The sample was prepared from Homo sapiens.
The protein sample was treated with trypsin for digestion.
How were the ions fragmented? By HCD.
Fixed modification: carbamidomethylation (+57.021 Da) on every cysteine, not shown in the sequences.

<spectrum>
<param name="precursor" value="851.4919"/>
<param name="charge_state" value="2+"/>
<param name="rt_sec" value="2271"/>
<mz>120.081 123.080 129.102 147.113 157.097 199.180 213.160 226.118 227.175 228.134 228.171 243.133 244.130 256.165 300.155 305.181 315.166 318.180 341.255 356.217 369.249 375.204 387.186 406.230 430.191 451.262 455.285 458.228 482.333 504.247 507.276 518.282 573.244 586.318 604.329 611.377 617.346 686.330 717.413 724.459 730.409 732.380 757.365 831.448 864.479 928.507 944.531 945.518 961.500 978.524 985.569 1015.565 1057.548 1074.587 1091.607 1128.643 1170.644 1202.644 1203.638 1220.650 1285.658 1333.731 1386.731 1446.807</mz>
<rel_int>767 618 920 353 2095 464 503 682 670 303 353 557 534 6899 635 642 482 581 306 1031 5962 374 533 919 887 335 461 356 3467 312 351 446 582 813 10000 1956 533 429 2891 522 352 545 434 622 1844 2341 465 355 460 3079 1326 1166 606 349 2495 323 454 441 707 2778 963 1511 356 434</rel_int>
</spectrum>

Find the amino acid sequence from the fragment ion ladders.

The uncharged mass of the precursor at m/z 851.4919 (2+) is 1700.969 Da.

For the y series, read from the C-terminus and start from water plus a proton (19.018):
y1 147.113: +128.095 = K
y3 305.181: +158.068 = a gap, perhaps A + S, or G + T
y4 406.230: +101.049 = T
y5 507.276: +101.046 = T
y6 604.329: +97.053 = P
y7 717.413: +113.084 = L/I
y8 864.479: +147.066 = F
y9 978.524: +114.045 = N
y10 1091.607: +113.083 = L/I
y11 1220.650: +129.043 = E
y12 1333.731: +113.081 = L/I
y13 1446.807: +113.076 = L/I
Going from the last y ion to the whole peptide (MH+): 255.17 = a gap, perhaps R + V

Starting from a proton (1.007), the b series reads from the N-terminus:
b? 157.097: +156.090 = a gap, perhaps R, or G + V
b? 256.165: +99.068 = V
b? 369.249: +113.084 = L/I
b? 482.333: +113.084 = L/I
b? 611.377: +129.044 = E
b? 724.459: +113.082 = L/I
b? 985.569: +261.110 = a gap, perhaps F + N

Putting the steps together: [gap 156.090]VLLELNFLPTT[gap 158.068]K. This is not a full sequence. Leu and Ile weigh the same, so both are written L.

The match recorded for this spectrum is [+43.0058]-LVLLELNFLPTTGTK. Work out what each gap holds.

156.090: [+43.0058]-L, 156.090 by calculation
158.068: GT, 158.069 by calculation
Total: 1700.971 Da calculated, 1700.969 Da from the precursor.

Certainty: 99%
Labelled peaks:
| m/z | ion |
|---|---|
| 147.113 | y1 |
| 305.181 | y3 |
| 406.230 | y4 |
| 507.276 | y5 |
| 604.329 | y6 |
| 717.413 | y7 |
| 864.479 | y8 |
| 978.524 | y9 |
| 1091.607 | y10 |
| 1220.650 | y11 |
| 1333.731 | y12 |
| 1446.807 | y13 |
| 157.097 | b1 |
| 256.165 | b2 |
| 369.249 | b3 |
| 482.333 | b4 |
| 611.377 | b5 |
| 724.459 | b6 |
| 985.569 | b8 |
| 586.318 | y6-H2O |
| 961.500 | y9-NH3 |
| 1074.587 | y10-NH3 |
| 1202.644 | y11-H2O |
| 129.102 | a1 |
| 228.171 | a2 |
| 341.255 | a3 |
| 199.180 | int. LL-CO |
| 213.160 | int. VL |
| 227.175 | int. LL |
| 228.134 | int. LN |
| 243.133 | int. LE |
| 300.155 | int. PTT |
| 356.217 | int. LLE |
| 375.204 | int. LNF |
| 455.285 | int. VLLE |
| 504.247 | int. ELNF |
| 120.081 | imm F |